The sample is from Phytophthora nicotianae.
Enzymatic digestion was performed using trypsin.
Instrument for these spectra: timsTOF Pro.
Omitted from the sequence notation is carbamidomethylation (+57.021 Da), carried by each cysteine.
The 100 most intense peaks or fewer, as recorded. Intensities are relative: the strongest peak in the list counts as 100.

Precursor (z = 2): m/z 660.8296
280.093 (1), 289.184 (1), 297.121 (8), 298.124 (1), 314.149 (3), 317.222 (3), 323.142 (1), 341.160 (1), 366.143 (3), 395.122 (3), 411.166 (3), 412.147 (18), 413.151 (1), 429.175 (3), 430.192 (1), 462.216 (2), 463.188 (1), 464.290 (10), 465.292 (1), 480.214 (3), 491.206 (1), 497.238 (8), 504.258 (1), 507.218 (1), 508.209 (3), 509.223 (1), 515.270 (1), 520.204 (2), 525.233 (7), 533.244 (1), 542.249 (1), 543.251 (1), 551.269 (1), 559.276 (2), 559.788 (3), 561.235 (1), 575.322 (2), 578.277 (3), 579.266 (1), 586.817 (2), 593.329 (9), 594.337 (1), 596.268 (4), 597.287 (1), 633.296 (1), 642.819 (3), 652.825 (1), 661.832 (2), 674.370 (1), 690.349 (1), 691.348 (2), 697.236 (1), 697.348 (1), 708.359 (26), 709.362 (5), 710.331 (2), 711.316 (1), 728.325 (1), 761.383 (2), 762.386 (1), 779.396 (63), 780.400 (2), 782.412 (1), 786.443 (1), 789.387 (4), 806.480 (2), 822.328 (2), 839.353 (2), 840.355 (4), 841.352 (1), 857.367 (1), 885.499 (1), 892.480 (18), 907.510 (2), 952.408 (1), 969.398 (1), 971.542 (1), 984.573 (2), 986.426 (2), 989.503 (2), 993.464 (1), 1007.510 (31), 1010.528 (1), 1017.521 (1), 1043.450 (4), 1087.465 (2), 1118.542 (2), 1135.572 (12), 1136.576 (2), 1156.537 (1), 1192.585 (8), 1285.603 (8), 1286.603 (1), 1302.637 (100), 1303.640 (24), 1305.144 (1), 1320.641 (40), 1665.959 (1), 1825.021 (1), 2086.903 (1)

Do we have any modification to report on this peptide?
None to report.

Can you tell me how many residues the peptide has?
It has 12 residues.

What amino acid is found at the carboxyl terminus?
It is lysine (K).

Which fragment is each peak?
b3-NH3 297.12, b3-NH3 M+1 298.12, b3 314.15, y3 317.22, b4-H2O 411.17, b4-NH3 412.15, b4-NH3 M+1 413.15, b4 429.18, int. ADEF 463.19, y4 464.29, y4 M+1 465.29, y9^2+ 504.26, b5-NH3 525.23, y10-H2O^2+ 559.28, y5-H2O 575.32, y5 593.33, y5 M+1 594.34, b6-NH3 596.27, y6-H2O 690.35, y6 708.36, y6 M+1 709.36, b7 728.33, y7-H2O 761.38, y7-H2O M+1 762.39, y7 779.40, y7 M+1 780.40, b8-H2O 839.35, b8 857.37, y8 892.48, b9-H2O 986.43, y9-H2O 989.50, y9 1007.51, b10-H2O 1043.45, y10-NH3 1118.54, y10 1135.57, y10 M+1 1136.58, b11-H2O 1156.54, y11 1192.59, precursor 1320.64

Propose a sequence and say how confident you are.
QGQDLADEFGIK 99%